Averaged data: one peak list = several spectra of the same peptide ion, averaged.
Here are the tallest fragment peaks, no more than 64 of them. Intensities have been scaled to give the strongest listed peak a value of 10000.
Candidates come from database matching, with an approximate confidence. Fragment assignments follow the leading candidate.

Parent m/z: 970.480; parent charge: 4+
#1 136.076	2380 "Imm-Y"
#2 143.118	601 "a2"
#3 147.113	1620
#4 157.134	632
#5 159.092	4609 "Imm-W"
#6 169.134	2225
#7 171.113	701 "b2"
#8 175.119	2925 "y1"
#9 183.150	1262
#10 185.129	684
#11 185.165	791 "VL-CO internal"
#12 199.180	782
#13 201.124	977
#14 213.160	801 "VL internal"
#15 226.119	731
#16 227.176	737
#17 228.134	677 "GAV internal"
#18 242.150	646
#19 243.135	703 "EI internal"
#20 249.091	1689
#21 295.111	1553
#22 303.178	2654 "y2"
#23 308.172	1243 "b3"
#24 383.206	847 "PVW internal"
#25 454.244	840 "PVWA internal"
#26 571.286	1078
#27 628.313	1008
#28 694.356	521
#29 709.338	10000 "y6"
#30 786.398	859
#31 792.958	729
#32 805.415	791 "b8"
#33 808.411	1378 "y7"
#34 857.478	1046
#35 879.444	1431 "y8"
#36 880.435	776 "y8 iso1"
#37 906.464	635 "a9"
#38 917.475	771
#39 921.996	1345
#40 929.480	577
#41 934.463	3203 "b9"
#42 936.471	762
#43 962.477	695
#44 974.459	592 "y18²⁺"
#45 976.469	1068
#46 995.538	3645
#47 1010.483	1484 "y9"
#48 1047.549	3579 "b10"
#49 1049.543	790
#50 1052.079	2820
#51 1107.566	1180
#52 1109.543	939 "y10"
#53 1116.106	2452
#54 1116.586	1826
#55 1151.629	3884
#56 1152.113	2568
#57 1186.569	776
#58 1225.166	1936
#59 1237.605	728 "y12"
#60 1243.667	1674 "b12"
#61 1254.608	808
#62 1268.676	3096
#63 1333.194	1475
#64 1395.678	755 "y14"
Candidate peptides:
1. AVHPLTGEEIPVWAANFVLM(ox)EYGTGAVMAVPGHDQR	90%
Modifications: oxidation on M20
Molecular formula: C174H264N46O51S2
Theoretical neutral mass: 3877.8920 Da
Matched intensity: 48%
Source protein: Leucine--tRNA ligase (leuS, P07813)
Residues: 309-344
Residues the ladder does not order: A1-V2, P4-E8, P11-V12, W13-V18, L19-Y22, G23-T24, G25-A26, P31-D34

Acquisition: Biological source: Escherichia coli. Fragment ions were generated by HCD.